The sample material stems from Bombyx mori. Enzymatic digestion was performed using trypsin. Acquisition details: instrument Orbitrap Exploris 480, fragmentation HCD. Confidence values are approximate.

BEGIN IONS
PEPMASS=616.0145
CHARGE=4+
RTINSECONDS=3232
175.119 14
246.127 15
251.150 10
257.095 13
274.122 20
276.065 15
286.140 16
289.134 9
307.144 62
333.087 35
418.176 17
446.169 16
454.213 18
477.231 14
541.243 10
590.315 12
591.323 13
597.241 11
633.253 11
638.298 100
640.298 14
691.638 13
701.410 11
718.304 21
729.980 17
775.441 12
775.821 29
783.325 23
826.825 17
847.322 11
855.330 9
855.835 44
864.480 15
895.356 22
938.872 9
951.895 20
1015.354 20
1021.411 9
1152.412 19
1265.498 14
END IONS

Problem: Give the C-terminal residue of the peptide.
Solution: Lysine [K].

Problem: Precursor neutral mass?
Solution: 2460.029 Da, which is the difference m/z − 1.00728 multiplied by 4.

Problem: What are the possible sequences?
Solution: LC[Carbamidomethyl]DGILHC[Carbamidomethyl]HDRSDEDPSFC[Carbamidomethyl]K
Probability: 99%

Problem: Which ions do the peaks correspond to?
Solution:
246.127,a2
251.150,internal LH
274.122,b2
276.065,internal C[Carbamidomethyl]D
286.140,internal DGI
289.134,y2-18
307.144,y2
333.087,internal C[Carbamidomethyl]DG
418.176,a4
446.169,b4
454.213,y3
541.243,y4
597.241,y14^3
638.298,y5
691.638,y17^3
729.980,y18^3
783.325,y19^3
826.825,y13^2
895.356,y14^2
951.895,y15^2

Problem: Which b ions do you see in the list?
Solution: b2 and b4.